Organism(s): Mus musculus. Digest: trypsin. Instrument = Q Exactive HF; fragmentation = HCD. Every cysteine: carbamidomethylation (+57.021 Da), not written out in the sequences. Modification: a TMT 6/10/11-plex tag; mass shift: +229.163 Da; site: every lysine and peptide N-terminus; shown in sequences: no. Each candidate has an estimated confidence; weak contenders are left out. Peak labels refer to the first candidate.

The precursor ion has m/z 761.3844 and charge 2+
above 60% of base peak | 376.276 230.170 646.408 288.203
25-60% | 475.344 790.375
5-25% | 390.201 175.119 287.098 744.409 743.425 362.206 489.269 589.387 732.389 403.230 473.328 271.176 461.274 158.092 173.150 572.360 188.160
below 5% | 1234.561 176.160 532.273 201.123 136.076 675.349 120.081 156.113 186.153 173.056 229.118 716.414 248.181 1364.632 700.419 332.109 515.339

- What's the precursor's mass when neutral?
  Computed: 1520.754 Da. Method: (m/z − 1.00728) × 2.

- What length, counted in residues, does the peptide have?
  10 residues.

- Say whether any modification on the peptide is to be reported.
  None.

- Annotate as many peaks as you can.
  y1-17 (158.09), y1 (175.12), tag ion (230.17), y2-17 (271.18), y2 (288.20), int. TDD (332.11), a1 (362.21), b1 (390.20), y3 (403.23), a2 (461.27), b2 (489.27), b3 (675.35), y6 (732.39), b4 (790.38), b8 (1234.56)

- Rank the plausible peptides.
  CVWDLTDDLR
Probability correct: 99%
Also possible: none in contention

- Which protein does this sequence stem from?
  Laminin subunit alpha-4 (Lama4, P97927), residues 269 to 278.

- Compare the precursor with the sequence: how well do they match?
  Theoretical m/z = 761.3821, thus error = +3.0 ppm.

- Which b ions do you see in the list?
  b1, b2, b3, b4 and b8.

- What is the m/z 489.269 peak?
  m/z 489.269 is due to b2, that is, the first 2 residues (CV), charge 1+.